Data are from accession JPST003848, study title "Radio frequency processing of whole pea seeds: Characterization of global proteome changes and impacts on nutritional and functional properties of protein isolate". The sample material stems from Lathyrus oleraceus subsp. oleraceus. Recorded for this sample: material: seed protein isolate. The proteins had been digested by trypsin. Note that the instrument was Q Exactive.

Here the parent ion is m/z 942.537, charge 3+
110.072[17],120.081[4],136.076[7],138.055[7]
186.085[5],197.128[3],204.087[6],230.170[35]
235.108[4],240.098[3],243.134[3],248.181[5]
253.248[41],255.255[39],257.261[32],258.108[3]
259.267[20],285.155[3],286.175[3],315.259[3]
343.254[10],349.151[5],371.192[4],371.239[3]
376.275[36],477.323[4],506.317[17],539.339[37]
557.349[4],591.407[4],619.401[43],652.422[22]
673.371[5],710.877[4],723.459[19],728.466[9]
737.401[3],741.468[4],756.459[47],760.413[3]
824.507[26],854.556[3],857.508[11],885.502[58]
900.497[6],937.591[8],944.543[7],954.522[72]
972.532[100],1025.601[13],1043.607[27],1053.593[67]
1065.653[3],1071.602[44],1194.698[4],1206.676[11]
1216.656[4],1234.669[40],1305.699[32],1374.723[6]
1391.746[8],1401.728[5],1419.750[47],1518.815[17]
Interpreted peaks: 376.275 y1, 539.339 y2, 652.422 y3, 723.459 y4, 824.507 y5, 937.591 y6, 1065.653 y7, 1194.698 y8, 343.254 b1, 506.317 b2, 619.401 b3, 756.459 b4, 885.502 b5, 972.532 b6, 1071.602 b7, 1234.669 b8, 1305.699 b9, 1419.750 b10, 1518.815 b11, 954.522 b6-H2O, 1053.593 b7-H2O, 1216.656 b8-H2O, 1401.728 b10-H2O, 315.259 a1, 591.407 a3, 728.466 a4, 857.508 a5, 944.543 a6, 1043.607 a7, 1206.676 a8, 1391.746 a10, 235.108 int YA, 240.098 int EQ-H2O, 243.134 int LE, 258.108 int EQ, 285.155 int ANV, 286.175 int LTA, 349.151 int YAN, 371.192 int LEQ, 110.072 imm(H), 136.076 imm(Y), 230.170 intact tag
Peptide matches:
1. [TMT6plex]-LYLHESVYANVLEQLTALYK[TMT6plex] (confidence 0.99)
Formula: C127[13C]8H211N27[15N]2O36 | Monoisotopic mass: 2824.5781 Da | Matched intensity: 81% | Backbone bonds with an ion: 19 of 19 | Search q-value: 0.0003 | Neutral mass: 2824.589 Da